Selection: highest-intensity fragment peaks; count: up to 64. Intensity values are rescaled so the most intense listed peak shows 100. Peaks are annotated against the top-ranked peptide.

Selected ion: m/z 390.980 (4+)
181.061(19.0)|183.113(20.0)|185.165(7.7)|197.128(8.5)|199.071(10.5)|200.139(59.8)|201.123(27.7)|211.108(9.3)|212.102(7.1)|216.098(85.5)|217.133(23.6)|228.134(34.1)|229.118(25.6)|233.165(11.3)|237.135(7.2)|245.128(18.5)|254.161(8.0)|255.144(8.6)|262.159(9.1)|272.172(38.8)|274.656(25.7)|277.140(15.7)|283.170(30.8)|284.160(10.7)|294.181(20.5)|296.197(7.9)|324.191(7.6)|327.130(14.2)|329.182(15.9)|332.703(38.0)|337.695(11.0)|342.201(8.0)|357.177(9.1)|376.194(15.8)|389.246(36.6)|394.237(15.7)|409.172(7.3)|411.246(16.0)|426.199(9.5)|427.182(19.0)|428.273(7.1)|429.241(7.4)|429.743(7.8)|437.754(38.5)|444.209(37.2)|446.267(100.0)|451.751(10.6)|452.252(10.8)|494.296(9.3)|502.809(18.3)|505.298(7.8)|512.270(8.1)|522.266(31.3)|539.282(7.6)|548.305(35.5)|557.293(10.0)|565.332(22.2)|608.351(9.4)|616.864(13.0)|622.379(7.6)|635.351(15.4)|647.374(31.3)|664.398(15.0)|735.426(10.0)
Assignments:
mz,ion
272.172,y2 +PR
428.273,y3 +R
565.332,y4 +H
283.170,y4++
664.398,y5 +V
332.703,y5++
389.246,y6++ +I
446.267,y7++ +N
502.809,y8++ +L
616.864,y10++ +DL
216.098,b2 +SQ
329.182,b3 +L
444.209,b4 +D
557.293,b5 +L
254.161,y2-H2O
255.144,y2-NH3
411.246,y3-NH3
548.305,y4-NH3
274.656,y4-NH3++
647.374,y5-NH3
324.191,y5-NH3++
437.754,y7-NH3++
494.296,y8-NH3++
608.351,y10-NH3++
199.071,b2-NH3
426.199,b4-H2O
427.182,b4-NH3
539.282,b5-H2O
200.139,int(LN-CO)
201.123,int(LD-CO)
228.134,int(LN)
229.118,int(LD)
237.135,int(VH)
342.201,int(LDL)
357.177,int(QLD)
Ranking: {"SQLDLLNIVHRPR": "99%"}
Theoretical neutral mass: 1559.8896 Da | Bond coverage: 10 of 12 | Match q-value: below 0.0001 | Protein: Delta-aminolevulinic acid dehydratase (hemB, Q8KCJ0) | Protein positions: 2-14 | Neutral mass: 1559.891 Da | Stretches of unproven order: S1-Q2, P12-R13

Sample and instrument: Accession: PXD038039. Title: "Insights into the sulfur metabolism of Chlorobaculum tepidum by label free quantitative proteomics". Organism of origin: Chlorobaculum tepidum TLS. Protein cleavage by trypsin. The experiment used HCD for fragmentation.